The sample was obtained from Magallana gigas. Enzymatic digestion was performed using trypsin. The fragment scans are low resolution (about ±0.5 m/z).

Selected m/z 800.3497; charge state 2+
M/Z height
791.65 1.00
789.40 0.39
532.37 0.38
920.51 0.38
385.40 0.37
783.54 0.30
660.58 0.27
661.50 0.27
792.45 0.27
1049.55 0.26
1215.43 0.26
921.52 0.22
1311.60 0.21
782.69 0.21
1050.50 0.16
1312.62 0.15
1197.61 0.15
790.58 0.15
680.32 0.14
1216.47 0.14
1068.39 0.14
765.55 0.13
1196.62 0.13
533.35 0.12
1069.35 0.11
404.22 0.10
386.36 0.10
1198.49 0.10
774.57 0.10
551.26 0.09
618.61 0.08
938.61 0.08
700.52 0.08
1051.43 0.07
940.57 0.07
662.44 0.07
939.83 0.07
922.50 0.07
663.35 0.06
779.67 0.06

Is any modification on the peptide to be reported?
Yes, modified as follows: carbamidomethylation on C1.

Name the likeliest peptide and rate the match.
C(+57.02)QDFEMEQFPLR
Confidence: confident, 99%

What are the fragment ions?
{"y3": 385.40, "y3 isotope": 386.36, "b3": 404.22, "y4": 532.37, "y4 isotope": 533.35, "b4": 551.26, "y5": 660.58, "b5": 680.32, "y6": 789.40, "y6 isotope": 790.58, "parent-H2O(2+)": 791.65, "y7": 920.51, "y7 isotope": 921.52, "y8": 1049.55, "y8 isotope": 1050.50, "b8": 1068.39, "b8 isotope": 1069.35, "y9": 1196.62, "b9": 1215.43, "b9 isotope": 1216.47, "y10": 1311.60}

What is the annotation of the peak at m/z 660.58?
The ion observed at m/z 660.58 is y5. It represents the last 5 residues (QFPLR), charge 1+.